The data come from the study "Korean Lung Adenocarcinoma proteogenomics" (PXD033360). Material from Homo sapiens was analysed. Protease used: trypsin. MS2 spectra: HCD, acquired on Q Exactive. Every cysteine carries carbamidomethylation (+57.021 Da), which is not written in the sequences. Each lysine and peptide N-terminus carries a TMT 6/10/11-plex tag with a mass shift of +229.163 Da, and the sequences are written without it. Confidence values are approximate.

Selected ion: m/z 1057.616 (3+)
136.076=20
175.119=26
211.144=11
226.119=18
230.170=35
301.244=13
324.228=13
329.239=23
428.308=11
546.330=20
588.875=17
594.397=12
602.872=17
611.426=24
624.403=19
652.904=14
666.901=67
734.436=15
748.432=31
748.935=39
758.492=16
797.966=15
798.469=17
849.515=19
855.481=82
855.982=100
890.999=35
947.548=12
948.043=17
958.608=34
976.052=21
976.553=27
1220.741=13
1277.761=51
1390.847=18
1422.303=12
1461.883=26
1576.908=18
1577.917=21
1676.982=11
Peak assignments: 175.119 [y1], 611.426 [y5], 758.492 [y6], 958.608 [y8], 1220.741 [y10], 1277.761 [y11], 1390.847 [y12], 1461.883 [y13], 1576.908 [y14], 329.239 [b1], 428.308 [b2], 546.330 [b8 2+], 602.872 [b9 2+], 666.901 [b10 2+], 748.432 [b11 2+], 797.966 [b12 2+], 855.481 [b13 2+], 890.999 [b14 2+], 947.548 [b15 2+], 976.052 [b16 2+], 594.397 [y5-NH3], 624.403 [b4-NH3], 849.515 [b6-NH3], 301.244 [a1], 211.144 [PL internal], 226.119 [PQ internal], 324.228 [PLL internal], 136.076 [imm(Y)], 230.170 [cleaved tag], 748.935 [b11 2+ isotope], 798.469 [b12 2+ isotope], 855.982 [b13 2+ isotope], 948.043 [b15 2+ isotope], 976.553 [b16 2+ isotope], 1577.917 [y14 isotope]
Proposed peptide: VVGRPQPQLQYVDALGYVSLFPLLLR - 0.99
Elemental formula: C147[13C]4H241N36[15N]O37
Monoisotopic mass: 3169.8219 Da
Matched intensity: 93%
Source protein: Mannosyl-oligosaccharide glucosidase (MOGS, Q13724)
Position in protein: 675-700
Protein's organism: Homo sapiens
Measured neutral mass: 3169.826 Da
Order not fixed by the main ion series: G3-Q8, Y17-V18, S19-L20, P22-L25